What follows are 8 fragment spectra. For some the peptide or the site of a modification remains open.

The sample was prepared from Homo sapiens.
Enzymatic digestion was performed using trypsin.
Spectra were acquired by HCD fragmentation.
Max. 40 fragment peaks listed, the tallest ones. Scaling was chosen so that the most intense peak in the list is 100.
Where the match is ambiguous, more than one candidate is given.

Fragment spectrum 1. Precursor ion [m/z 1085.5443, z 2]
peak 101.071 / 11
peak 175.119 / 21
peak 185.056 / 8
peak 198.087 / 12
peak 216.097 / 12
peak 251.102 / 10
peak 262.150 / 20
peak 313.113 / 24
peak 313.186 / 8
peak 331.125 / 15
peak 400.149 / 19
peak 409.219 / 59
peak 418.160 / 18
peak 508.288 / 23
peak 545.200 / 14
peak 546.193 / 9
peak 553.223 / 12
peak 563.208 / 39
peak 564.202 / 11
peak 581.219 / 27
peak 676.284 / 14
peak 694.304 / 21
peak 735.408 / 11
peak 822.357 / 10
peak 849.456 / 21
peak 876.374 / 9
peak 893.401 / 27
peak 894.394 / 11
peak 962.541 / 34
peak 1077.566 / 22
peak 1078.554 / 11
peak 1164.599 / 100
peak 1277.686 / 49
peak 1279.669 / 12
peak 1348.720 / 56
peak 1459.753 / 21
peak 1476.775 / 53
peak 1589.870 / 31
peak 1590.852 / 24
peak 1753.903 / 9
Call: N[+0.9840]SQSYIQAISDLNNLVFSR (fairly high, 90%); else NSQ[+0.9840]SYIQAISDLNNLVFSR (very low, 5%)
Annotated peaks (first sequence): 175.119 is y1 +R, 262.150 is y2 +S, 409.219 is y3 +F, 508.288 is y4 +V, 735.408 is y6 +NL, 849.456 is y7 +N, 962.541 is y8 +L, 1077.566 is y9 +D, 1164.599 is y10 +S, 1277.686 is y11 +I, 1348.720 is y12 +A, 1476.775 is y13 +Q, 1589.870 is y14 +I, 331.125 is b3 +N[+0.9840]SQ, 418.160 is b4 +S, 581.219 is b5 +Y, 694.304 is b6 +I, 822.357 is b7 +Q, 893.401 is b8 +A, 1459.753 is y13-NH3, 185.056 is b2-H2O, 313.113 is b3-H2O, 400.149 is b4-H2O, 563.208 is b5-H2O, 876.374 is b8-NH3, 553.223 is a5, 198.087 is int. SQ-H2O, 216.097 is int. SQ, 251.102 is int. SY, 313.186 is int. IQA, 101.071 is immonium Q

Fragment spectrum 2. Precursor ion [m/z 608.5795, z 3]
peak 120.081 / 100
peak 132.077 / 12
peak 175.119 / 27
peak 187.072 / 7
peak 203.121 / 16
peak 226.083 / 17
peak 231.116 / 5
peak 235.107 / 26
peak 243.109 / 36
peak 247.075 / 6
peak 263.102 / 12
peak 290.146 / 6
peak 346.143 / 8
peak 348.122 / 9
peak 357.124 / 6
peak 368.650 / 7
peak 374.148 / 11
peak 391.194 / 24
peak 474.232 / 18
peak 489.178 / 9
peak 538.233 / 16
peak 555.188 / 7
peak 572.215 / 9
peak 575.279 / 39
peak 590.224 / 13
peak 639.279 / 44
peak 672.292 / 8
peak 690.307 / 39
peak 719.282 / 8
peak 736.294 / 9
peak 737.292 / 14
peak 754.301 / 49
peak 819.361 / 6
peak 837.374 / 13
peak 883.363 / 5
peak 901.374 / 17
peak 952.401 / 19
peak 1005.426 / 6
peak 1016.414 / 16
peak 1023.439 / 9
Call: NQMDTFADFDTM[+15.9949]TDR (high, 99%)
Annotated peaks: 175.119 is y1 +R, 290.146 is y2 +D, 391.194 is y3 +T, 538.233 is y4 +M[+15.9949], 639.279 is y5 +T, 754.301 is y6 +D, 901.374 is y7 +F, 243.109 is b2 +NQ, 374.148 is b3 +M, 489.178 is b4 +D, 590.224 is b5 +T, 737.292 is b6 +F, 474.232 is y4-CH4SO, 575.279 is y5-CH4SO, 690.307 is y6-CH4SO, 736.294 is y6-H2O, 368.650 is y6-H2O++, 837.374 is y7-CH4SO, 883.363 is y7-H2O, 952.401 is y8-CH4SO, 1023.439 is y9-CH4SO, 226.083 is b2-NH3, 357.124 is b3-NH3, 572.215 is b5-H2O, 719.282 is b6-H2O, 187.072 is int. AD, 235.107 is int. DF-CO, 247.075 is int. MD, 263.102 is int. DF, 348.122 is int. MDT, 120.081 is immonium F

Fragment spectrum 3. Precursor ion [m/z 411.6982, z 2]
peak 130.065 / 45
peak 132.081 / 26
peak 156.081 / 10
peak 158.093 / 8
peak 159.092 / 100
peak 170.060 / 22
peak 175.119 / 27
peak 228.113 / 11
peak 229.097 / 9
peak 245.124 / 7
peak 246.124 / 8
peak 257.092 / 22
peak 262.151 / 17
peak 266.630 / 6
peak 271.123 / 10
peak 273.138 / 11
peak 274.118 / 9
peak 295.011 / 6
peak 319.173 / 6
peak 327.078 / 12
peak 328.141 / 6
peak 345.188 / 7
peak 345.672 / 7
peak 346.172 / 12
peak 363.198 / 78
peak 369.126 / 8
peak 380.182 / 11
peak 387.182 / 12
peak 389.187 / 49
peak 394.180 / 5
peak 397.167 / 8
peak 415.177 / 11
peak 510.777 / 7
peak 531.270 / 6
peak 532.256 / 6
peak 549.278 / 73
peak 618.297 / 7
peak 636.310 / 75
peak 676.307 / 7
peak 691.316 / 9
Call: WSWTSR (high, 99%)
Annotated peaks: 175.119 is y1 +R, 262.151 is y2 +S, 363.198 is y3 +T, 549.278 is y4 +W, 636.310 is y5 +S, 274.118 is b2 +WS, 158.093 is y1-NH3, 245.124 is y2-NH3, 345.188 is y3-H2O, 346.172 is y3-NH3, 531.270 is y4-H2O, 532.256 is y4-NH3, 266.630 is y4-NH3++, 618.297 is y5-H2O, 246.124 is a2, 159.092 is immonium W

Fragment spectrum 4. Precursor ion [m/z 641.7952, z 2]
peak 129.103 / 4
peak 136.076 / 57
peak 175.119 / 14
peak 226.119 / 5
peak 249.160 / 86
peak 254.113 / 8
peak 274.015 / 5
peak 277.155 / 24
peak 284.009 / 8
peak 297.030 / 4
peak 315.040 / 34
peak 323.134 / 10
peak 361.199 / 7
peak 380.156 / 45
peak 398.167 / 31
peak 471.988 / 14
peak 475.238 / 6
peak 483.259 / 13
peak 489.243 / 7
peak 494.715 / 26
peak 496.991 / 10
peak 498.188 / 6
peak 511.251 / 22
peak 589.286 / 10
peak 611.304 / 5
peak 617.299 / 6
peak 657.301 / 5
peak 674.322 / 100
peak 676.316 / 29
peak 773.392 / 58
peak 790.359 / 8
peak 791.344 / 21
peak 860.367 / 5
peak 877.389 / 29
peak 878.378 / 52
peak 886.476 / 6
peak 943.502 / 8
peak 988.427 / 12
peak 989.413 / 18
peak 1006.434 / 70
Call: YLQSN[+0.9840]SNNWR (fairly high, 95%); else YLQ[+0.9840]SNSNNWR (very low, 5%)
Annotated peaks (first sequence): 175.119 is y1 +R, 361.199 is y2 +W, 475.238 is y3 +N, 589.286 is y4 +N, 676.316 is y5 +S, 791.344 is y6 +N[+0.9840], 878.378 is y7 +S, 1006.434 is y8 +Q, 277.155 is b2 +YL, 860.367 is y7-H2O, 988.427 is y8-H2O, 989.413 is y8-NH3, 494.715 is y8-H2O++, 249.160 is a2, 136.076 is immonium Y

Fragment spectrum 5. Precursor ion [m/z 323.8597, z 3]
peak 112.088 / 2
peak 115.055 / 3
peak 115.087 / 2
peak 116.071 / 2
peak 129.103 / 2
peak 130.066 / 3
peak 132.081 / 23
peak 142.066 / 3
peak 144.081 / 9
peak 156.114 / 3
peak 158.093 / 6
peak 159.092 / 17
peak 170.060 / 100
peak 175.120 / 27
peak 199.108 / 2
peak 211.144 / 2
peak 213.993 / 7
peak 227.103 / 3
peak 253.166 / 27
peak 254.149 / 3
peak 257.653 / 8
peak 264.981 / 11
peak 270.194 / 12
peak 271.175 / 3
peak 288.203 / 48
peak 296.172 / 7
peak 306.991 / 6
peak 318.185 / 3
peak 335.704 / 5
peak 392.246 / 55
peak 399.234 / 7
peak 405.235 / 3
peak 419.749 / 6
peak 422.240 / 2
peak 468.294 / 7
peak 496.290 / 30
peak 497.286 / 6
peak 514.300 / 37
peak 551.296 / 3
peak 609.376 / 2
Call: WLRPEIR (high, 98%)
Annotated peaks: 175.120 is y1 +R, 288.203 is y2 +I, 514.300 is y4 +PE, 257.653 is y4++, 335.704 is y5++ +R, 392.246 is y6++ +L, 158.093 is y1-NH3, 270.194 is y2-H2O, 271.175 is y2-NH3, 399.234 is y3-H2O, 496.290 is y4-H2O, 318.185 is p-NH3+++, 199.108 is int. PE-CO, 227.103 is int. PE, 112.088 is immonium R-NH3, 159.092 is immonium W

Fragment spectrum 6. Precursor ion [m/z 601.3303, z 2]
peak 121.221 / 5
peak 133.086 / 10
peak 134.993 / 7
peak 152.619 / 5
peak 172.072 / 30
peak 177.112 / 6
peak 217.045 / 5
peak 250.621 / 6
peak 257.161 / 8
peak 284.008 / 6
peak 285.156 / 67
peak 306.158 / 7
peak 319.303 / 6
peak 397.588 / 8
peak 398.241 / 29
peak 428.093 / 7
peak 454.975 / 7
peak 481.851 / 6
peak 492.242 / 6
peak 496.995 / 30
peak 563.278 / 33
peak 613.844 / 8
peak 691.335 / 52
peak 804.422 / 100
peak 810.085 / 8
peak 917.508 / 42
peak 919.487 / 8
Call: GNLLLQAWMR (high, 99%)
Annotated peaks: 306.158 is y2 +MR, 492.242 is y3 +W, 563.278 is y4 +A, 691.335 is y5 +Q, 804.422 is y6 +L, 917.508 is y7 +L, 172.072 is b2 +GN, 285.156 is b3 +L, 398.241 is b4 +L, 257.161 is a3

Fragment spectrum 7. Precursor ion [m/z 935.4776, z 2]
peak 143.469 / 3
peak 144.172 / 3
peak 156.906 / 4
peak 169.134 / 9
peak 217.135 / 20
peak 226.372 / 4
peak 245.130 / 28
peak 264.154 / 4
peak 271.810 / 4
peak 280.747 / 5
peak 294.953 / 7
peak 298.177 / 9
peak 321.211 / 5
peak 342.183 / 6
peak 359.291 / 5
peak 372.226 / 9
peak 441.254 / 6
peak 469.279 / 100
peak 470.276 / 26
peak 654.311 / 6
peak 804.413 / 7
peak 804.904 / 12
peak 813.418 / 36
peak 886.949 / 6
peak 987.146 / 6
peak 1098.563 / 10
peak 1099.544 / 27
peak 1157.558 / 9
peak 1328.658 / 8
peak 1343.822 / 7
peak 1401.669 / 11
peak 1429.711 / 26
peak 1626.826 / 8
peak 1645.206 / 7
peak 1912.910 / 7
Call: PFPVTTQGSQQTQ[+0.9840]PPQK (very low, 35%); else PFPVTTQGSQ[+0.9840]QTQPPQK (very low, 30%); else PFPVTTQGSQQ[+0.9840]TQPPQK (very low, 25%); else PFPVTTQ[+0.9840]GSQQTQPPQK (very low, 5%)
Annotated peaks (first sequence): 372.226 is y3 +PQK, 469.279 is y4 +P, 1099.544 is y10, 1328.658 is y12 +TQ, 1429.711 is y13 +T, 813.418 is y15++ +PV, 886.949 is y16++ +F, 245.130 is b2 +PF, 342.183 is b3 +P, 441.254 is b4 +V, 1401.669 is b13, 804.413 is y15-H2O++, 804.904 is y15-NH3++, 217.135 is a2, 298.177 is int. PVT

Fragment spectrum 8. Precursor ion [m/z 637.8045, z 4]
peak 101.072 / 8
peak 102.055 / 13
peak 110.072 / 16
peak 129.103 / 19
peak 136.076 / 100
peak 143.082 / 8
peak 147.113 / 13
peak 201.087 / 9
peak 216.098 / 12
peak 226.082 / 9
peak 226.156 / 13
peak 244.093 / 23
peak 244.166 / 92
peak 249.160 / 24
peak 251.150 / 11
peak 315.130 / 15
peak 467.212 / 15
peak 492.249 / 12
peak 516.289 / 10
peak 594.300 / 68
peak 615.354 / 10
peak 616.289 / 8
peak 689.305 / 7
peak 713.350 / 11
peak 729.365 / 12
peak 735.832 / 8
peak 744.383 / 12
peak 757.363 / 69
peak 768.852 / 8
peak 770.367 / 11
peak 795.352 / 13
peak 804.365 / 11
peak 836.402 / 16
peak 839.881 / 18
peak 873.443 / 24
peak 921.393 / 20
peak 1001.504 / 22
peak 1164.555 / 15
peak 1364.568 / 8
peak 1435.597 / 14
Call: HLATGNYLAAEENPSYKGDASDPK (fairly high, 90%)
Annotated peaks: 147.113 is y1 +K, 244.166 is y2 +P, 689.305 is y7, 1164.555 is y11, 768.852 is y14++ +EEN, 804.365 is y15++ +A, 839.881 is y16++ +A, 251.150 is b2 +HL, 594.300 is b6, 757.363 is b7 +Y, 129.103 is y1-H2O, 226.156 is y2-H2O, 795.352 is y15-H2O++, 729.365 is a7, 143.082 is int. AA, 201.087 is int. AE, 216.098 is int. EN-CO, 226.082 is int. EN-H2O, 244.093 is int. EN, 102.055 is immonium E, 110.072 is immonium H, 136.076 is immonium Y